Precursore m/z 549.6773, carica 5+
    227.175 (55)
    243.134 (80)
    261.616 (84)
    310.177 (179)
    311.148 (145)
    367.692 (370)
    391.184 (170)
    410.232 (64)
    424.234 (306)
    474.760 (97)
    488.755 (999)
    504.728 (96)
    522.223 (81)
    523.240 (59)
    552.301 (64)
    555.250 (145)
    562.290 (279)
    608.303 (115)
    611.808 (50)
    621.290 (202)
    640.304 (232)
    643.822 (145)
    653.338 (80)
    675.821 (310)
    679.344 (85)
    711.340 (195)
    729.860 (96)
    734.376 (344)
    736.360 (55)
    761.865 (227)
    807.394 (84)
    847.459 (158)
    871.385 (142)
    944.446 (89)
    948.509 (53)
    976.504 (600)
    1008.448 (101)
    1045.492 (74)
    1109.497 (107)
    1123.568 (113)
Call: RD(-h2o)HMVLLEFVTAAGITHGM(ox)DELYK [0.85]
Modifications: dehydration on D2 and oxidation on M19; Calculated mass: 2743.3462 Da; Residues the ladder does not order: R1-H3, G14-I15, G18-D20, E21-L22, Y23-K24
Ions assigned: 227.18 -> LL internal, 243.13 -> LE internal, 261.62 -> b4 2+, 310.18 -> y2, 311.15 -> b5 2+, 367.69 -> b6 2+, 391.18 -> b3, 424.23 -> b7 2+, 488.76 -> b8 2+, 504.73 -> y8 2+, 522.22 -> b4, 552.30 -> y4, 555.25 -> y9 2+, 562.29 -> b9 2+, 608.30 -> y11-CH4SO 2+, 621.29 -> b5, 640.30 -> y11 2+, 643.82 -> y12-CH4SO 2+, 653.34 -> b11-H2O 2+, 675.82 -> y12 2+, 679.34 -> y13-CH4SO 2+, 711.34 -> y13 2+, 729.86 -> y14-CH4SO 2+, 734.38 -> b6, 761.87 -> y14 2+, 847.46 -> b7, 871.39 -> y7, 944.45 -> y8-CH4SO, 948.51 -> a8, 976.50 -> b8, 1008.45 -> y8, 1045.49 -> y9-CH4SO, 1109.50 -> y9, 1123.57 -> b9

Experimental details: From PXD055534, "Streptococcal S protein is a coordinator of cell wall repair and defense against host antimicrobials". Organism: Streptococcus pneumoniae D39. The study examines how the conserved streptococcal S protein (Ess) coordinates cell wall repair and modification in Streptococcus pneumoniae. Proteins interacting with the S protein were identified by GFP-Trap pull-down of a GFP-Ess fusion strain compared with a strain expressing GFP alone as a negative control, followed by LC-MS/MS. Cells grown in C+Y to OD600 0.2, detergent lysis and sonication, GFP-Trap pull-down; on-bead miST digestion (deoxycholate, chloroacetamide, Trypsin/LysC), SCX desalting; LC-MS/MS on Orbitrap Exploris 480. Experimental condition: strain: D39; material: cell lysate; medium: C+Y medium; time: exponential phase (OD600 0.2); extract: GFP-Trap pull-down. Enzymatic digestion was performed using trypsin. Instrument | Orbitrap Exploris 480.